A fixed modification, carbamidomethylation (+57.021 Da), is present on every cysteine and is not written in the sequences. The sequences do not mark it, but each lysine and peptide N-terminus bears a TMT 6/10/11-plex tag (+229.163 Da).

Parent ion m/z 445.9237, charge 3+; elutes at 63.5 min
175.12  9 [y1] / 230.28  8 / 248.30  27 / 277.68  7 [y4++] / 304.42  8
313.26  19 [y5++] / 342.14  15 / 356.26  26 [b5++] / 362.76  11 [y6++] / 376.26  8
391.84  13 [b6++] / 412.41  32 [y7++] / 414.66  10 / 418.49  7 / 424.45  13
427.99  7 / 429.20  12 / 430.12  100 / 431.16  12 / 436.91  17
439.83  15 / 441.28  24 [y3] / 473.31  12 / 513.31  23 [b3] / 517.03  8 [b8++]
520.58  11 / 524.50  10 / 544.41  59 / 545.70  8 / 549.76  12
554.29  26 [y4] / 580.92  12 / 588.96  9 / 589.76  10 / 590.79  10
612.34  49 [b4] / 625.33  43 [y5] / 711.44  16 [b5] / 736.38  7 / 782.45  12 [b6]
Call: APDVVALHER
Est. probability: 99%
Runners-up: none found
Modifications: only the fixed ones
Theoretical neutral mass: 1334.7509 Da
Precursor mass error: -1.2 ppm
Explained intensity: 43%
Backbone bonds with an ion: 7 of 9
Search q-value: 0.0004
Organism: Paratrimastix pyriformis
Residues whose order the peaks leave open: A1-D3

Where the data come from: The origin of the sample is Paratrimastix pyriformis. Conditions of this sample: material: cells; tmt channels: differential centrifugation subcellular fractions (LOPIT). enzyme=trypsin. These are CID spectra acquired on Orbitrap Fusion. Fragment tolerance: 0.5 m/z.